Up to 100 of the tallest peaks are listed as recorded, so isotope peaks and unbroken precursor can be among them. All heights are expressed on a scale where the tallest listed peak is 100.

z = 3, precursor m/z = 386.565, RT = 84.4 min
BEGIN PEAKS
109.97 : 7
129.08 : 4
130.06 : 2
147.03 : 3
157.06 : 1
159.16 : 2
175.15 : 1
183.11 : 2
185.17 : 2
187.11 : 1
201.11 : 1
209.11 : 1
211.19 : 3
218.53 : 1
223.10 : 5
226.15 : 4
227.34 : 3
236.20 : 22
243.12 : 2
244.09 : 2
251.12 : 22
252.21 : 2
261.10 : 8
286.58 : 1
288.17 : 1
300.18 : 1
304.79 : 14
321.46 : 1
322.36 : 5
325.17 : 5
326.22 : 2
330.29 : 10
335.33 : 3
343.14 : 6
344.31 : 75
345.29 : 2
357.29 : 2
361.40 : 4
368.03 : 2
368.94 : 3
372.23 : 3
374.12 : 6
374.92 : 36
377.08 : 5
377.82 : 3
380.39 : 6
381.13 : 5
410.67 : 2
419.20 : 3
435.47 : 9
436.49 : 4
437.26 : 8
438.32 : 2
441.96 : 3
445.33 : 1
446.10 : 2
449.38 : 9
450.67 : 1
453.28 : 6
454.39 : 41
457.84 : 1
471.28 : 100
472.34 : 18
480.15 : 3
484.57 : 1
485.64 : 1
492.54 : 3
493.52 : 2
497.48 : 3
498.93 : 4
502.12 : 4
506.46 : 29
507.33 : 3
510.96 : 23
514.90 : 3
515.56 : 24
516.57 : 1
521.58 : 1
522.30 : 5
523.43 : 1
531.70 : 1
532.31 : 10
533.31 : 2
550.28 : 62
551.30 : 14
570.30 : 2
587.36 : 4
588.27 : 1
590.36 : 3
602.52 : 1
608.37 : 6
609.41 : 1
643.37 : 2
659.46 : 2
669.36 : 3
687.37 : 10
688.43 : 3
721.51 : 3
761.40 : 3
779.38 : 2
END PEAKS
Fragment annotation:
y1-H2O: 129.08
y1: 147.03
a2: 223.10
y4^2: 236.20
y2-H2O: 243.12
b2: 251.12
y2: 261.10
y5^2: 304.79
b6^2: 344.31
y3: 374.12
b4-H2O: 419.20
b4: 437.26
b4 isotope: 438.32
b8^2: 449.38
y4-H2O: 453.28
y8^2: 454.39
y4: 471.28
y4 isotope: 472.34
b9^2: 506.46
y9^2: 510.96
b5-H2O: 532.31
b5-H2O isotope: 533.31
b5: 550.28
b5 isotope: 551.30
y5: 608.37
y5 isotope: 609.41
b6-H2O: 669.36
b6: 687.37
b6 isotope: 688.43
Possible identities:
#1 HLSVLHPINK [very strong, 99%]
Modifications: none; Formula: C53H88N16O13; Calculated mass: 1156.6717 Da; Matched intensity: 67%; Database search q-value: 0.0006; Measured neutral mass: 1156.673 Da

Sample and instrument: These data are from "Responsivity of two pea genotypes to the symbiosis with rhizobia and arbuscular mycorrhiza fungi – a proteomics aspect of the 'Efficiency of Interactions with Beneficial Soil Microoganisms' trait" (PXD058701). The sample is from Lathyrus oleraceus. Recorded for this sample: strain: k-3358 (low responsive); material: root; treatment: Rhizobium leguminosarum bv. viciae RCAM 1026 + arbuscular mycorrhizal fungi; time: 4 weeks growth; medium: non-sterile soil. Digestion was done with trypsin. Acquisition: CID on LTQ Orbitrap. Fragment masses are of low resolution, good to about 0.5 m/z.